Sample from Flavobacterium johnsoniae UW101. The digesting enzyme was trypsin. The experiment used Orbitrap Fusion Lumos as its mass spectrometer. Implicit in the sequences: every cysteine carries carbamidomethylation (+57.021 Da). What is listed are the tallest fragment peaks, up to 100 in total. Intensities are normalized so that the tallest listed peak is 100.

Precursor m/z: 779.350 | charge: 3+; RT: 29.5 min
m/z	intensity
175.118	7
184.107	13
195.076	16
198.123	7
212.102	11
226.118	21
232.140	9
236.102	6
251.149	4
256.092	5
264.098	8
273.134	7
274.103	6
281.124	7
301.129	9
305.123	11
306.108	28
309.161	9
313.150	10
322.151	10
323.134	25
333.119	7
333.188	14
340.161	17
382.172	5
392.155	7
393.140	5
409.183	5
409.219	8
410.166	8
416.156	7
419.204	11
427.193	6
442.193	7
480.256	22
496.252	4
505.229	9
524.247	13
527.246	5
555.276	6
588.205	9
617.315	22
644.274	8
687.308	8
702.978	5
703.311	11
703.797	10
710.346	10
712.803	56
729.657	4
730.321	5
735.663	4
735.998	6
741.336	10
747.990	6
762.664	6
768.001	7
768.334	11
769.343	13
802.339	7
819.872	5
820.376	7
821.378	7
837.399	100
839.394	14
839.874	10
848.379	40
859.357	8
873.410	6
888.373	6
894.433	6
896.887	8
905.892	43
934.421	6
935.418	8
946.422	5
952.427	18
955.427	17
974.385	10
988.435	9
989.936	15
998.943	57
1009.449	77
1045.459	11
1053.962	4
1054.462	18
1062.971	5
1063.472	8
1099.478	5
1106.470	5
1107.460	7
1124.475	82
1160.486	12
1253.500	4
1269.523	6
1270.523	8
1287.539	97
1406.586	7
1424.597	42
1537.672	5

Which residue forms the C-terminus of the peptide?
R (arginine).

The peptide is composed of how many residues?
21 residues.

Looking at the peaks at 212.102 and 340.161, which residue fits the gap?
The residue matching the gap of 128.059 is glutamine (Q), residue mass 128.059.

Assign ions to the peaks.
mz,ion
175.118,y1
232.140,y2
333.188,y3
480.256,y4
617.315,y5
309.161,y5²⁺
837.399,y7
419.204,y7²⁺
952.427,y8
1009.449,y9
505.229,y9²⁺
1124.475,y10
1287.539,y11
644.274,y11²⁺
1424.597,y12
712.803,y12²⁺
1537.672,y13
769.343,y13²⁺
819.872,y14²⁺
848.379,y15²⁺
905.892,y16²⁺
955.427,y17²⁺
998.943,y18²⁺
1062.971,y19²⁺
741.336,y20³⁺
212.102,b2
340.161,b3
427.193,b4
820.376,y7-NH3
934.421,y8-H2O
1106.470,y10-H2O
1269.523,y11-H2O
1270.523,y11-NH3
1406.586,y12-H2O
703.797,y12-H2O²⁺
896.887,y16-H2O²⁺
946.422,y17-H2O²⁺
989.936,y18-H2O²⁺
1053.962,y19-H2O²⁺
1054.462,y19-NH3²⁺
195.076,b2-NH3
322.151,b3-H2O
323.134,b3-NH3
409.183,b4-H2O
410.166,b4-NH3
894.433,b9-H2O
184.107,a2
198.123,int(PQ-CO)
226.118,int(PQ)
251.149,int(IH)
256.092,int(DGT-H2O)
273.134,int(HY-CO)
274.103,int(DGT)
301.129,int(HY)
313.150,int(PQS)
393.140,int(GN[Deamidated]GY)
409.219,int(GTIH)
416.156,int(HYD)
527.246,int(PQSVD)
821.378,y7-NH3+i
1063.472,y19²⁺+i

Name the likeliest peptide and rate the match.
NPQSVDGTIHYDGN[Deamidated]GYHFTGR (firm)